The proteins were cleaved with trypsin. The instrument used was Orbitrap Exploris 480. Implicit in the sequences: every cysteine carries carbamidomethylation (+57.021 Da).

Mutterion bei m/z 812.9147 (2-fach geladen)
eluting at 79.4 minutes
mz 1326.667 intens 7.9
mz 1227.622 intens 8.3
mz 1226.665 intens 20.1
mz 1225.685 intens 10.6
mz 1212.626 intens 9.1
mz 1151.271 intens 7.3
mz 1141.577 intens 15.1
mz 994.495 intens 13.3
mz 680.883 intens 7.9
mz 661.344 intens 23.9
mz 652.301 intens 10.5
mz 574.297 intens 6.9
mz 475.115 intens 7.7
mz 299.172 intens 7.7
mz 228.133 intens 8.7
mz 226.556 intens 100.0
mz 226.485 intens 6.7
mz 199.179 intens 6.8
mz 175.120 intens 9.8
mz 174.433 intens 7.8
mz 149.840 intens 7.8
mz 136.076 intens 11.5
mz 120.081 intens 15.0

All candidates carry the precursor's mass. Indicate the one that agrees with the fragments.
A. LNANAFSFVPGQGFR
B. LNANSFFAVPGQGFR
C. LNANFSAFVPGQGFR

The answer is A. In terms of matched b and y ions, the counts are 8 for A, 6 for B and 6 for C.

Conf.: confident, 99%
Ion assignments: 175.120 is y1; 661.344 is y6; 994.495 is y9; 1141.577 is y10; 1212.626 is y11; 1326.667 is y12; 228.133 is b2; 299.172 is b3; 120.081 is imm F